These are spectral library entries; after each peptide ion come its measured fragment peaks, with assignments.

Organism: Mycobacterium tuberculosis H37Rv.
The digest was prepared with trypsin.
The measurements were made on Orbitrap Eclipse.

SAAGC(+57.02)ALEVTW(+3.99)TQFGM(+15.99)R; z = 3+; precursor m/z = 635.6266
#1 767.479 1000
#2 874.411 784
#3 919.466 708
#4 743.369 615
#5 755.353 569 <y6+>
#6 848.428 463
#7 526.246 397 <y4+>
#8 131.081 366 <a2+>
#9 691.356 354 <y6-CH4SO+>
#10 654.304 305 <y5+>
#11 159.076 271 <b2+>
#12 272.172 269
#13 590.307 256 <y5-CH4SO+>
#14 632.352 253
#15 1046.474 237 <y8+>
#16 462.248 224 <y4-CH4SO+>
#17 982.479 223 <y8-CH4SO+>
#18 379.178 221 <y3+>
#19 945.429 215 <y7+>
#20 967.595 212
#21 149.060 194
#22 175.119 181 <y1+>
#23 760.336 176 <b8+>
#24 292.130 171
#25 761.389 155
#26 174.055 152
#27 881.429 143 <y7-CH4SO+>
#28 289.097 139 <internal-AGC(+57.02)>
#29 372.136 137
#30 846.408 134
#31 987.492 134
#32 120.081 133 <F immonium>
#33 518.206 125 <b6+>
#34 1145.538 124 <y9+>
#35 303.112 120
#36 371.242 119
#37 1058.535 117
#38 315.178 114 <y3-CH4SO+>
#39 201.123 114
#40 742.315 113 <b8-H2O+>
#41 1028.467 108 <y8-H2O+>
#42 146.060 106
#43 198.088 104
#44 602.271 104
#45 384.244 100
#46 191.082 97
#47 136.076 95
#48 360.135 94 <internal-AAGC(+57.02)>
#49 269.126 93 <b4-H2O+>
#50 230.113 90 <b3+>
#51 409.181 88
#52 500.192 85 <b6-H2O+>
#53 631.289 83 <b7+>
#54 1032.547 81
#55 473.224 79 <y7++>
#56 1146.563 78
#57 573.284 77 <y9++>
#58 518.307 77
#59 614.332 76
#60 928.411 75 <y7-NH3+>
#61 447.167 75 <b5+>
#62 613.275 74 <b7-H2O+>
#63 1210.580 74
#64 372.188 72
Chance of being right: 90%

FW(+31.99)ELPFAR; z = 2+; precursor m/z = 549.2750
#1 120.081 1000 <F immonium>
#2 490.280 950 <y4+>
#3 732.406 860 <y6+>
#4 603.363 431 <y5+>
#5 181.663 335
#6 531.245 306
#7 175.119 269 <y1+>
#8 169.134 230
#9 331.109 164
#10 366.146 140 <b2+>
#11 932.463 138 <y7-H2O+>
#12 645.348 136
#13 305.183 136
#14 136.076 130
#15 929.504 128
#16 473.257 126 <y4-NH3+>
#17 632.375 126
#18 244.165 121
#19 950.470 115 <y7+>
#20 165.103 112
#21 174.056 109
#22 495.189 103 <b3+>
#23 390.214 97
#24 901.475 94
#25 197.129 94
#26 110.071 91
#27 129.102 88
#28 500.771 87
#29 439.162 86
#30 575.344 86
#31 859.502 86
#32 130.087 83
#33 143.118 77
#34 340.160 76
#35 839.034 73
#36 141.102 66
#37 234.145 66
#38 173.128 65
#39 199.438 65
#40 147.114 63
#41 382.468 61
#42 316.163 60
#43 167.214 58
#44 199.110 57
#45 146.061 56
#46 278.649 54
#47 158.091 52 <y1-NH3+>
#48 148.038 51
#49 123.080 48
#50 127.088 44
#51 120.875 38
Chance of being right: 90%

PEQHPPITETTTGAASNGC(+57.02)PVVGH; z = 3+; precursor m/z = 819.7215
#1 508.290 1000 <y5+>
#2 926.420 540 <y9+>
#3 213.098 522 <y2+>
#4 492.223 431 <b4+>
#5 312.167 407 <y3+>
#6 1029.500 386 <b9+>
#7 556.773 373 <b10-H2O++>
#8 799.413 358 <b7+>
#9 725.340 355 <y7+>
#10 120.081 331
#11 997.454 330 <y10+>
#12 686.333 287 <b6+>
#13 677.332 277
#14 607.295 269 <b11-H2O++>
#15 1125.510 258 <y12+>
#16 598.298 246
#17 668.323 238 <y6+>
#18 515.255 237 <b9++>
#19 839.384 236 <y8+>
#20 565.779 220 <b10++>
#21 156.077 210 <y1+>
#22 110.072 205 <H immonium>
#23 185.092 205
#24 1068.499 202 <y11+>
#25 181.669 200
#26 464.225 197 <a4+>
#27 648.813 196
#28 355.160 196 <b3+>
#29 927.409 194
#30 1130.557 194 <b10+>
#31 900.464 185 <b8+>
#32 1112.537 180 <b10-H2O+>
#33 462.218 161
#34 840.376 147
#35 1039.385 141
#36 822.360 141 <y8-NH3+>
#37 1150.406 139
#38 1227.545 137
#39 585.282 136
#40 738.896 134
#41 159.076 131 <internal-TG>
#42 423.165 130
#43 1226.567 128 <y13+>
#44 227.103 127 <b2+>
#45 169.133 124
#46 641.023 122
#47 175.119 119
#48 722.371 118
#49 613.954 117
#50 771.415 116 <a7+>
#51 199.108 110 <a2+>
#52 230.112 103 <internal-TGA>
#53 336.335 102
#54 247.387 100
#55 332.105 91 <internal-NGC(+57.02)>
#56 228.034 90
#57 237.811 90
#58 225.700 85
#59 225.381 83
#60 121.761 73
#61 127.128 65
#62 111.732 59
Chance of being right: 99%